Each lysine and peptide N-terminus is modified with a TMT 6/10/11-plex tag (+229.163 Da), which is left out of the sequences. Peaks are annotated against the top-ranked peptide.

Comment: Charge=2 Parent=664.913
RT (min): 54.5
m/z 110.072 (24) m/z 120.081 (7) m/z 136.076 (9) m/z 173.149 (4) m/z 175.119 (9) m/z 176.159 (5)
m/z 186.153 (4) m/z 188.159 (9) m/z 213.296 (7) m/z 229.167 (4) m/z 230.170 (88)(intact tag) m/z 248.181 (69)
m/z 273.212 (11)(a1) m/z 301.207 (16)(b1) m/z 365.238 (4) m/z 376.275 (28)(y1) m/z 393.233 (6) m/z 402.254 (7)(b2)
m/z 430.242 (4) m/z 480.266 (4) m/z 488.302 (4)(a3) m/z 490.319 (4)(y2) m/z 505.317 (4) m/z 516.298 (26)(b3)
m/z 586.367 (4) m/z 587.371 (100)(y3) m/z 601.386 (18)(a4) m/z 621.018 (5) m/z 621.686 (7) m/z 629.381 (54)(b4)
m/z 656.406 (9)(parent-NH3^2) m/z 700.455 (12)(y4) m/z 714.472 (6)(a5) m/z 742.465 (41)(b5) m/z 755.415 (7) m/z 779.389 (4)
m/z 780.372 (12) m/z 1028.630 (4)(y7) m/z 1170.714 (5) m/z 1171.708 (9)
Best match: ATNLIPNK
Confidence: very high
Lower-ranked matches: none
PTMs: only the fixed ones
Formula: C54[13C]8H107N13[15N]2O16
Explained intensity: 65%
Backbone bonds with an ion: 7 of 7
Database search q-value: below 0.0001
Organism: Equus caballus

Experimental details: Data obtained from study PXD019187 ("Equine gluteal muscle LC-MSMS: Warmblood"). The origin of the sample is Equus caballus. Experimental condition: strain: Warmblood; material: gluteus medius muscle; mixed groups: myofibrillar myopathy and control horses in one TMT10 set; extract: RIPA buffer protein extract, tryptic peptides. For digestion, trypsin was used. Measured on Q Exactive HF.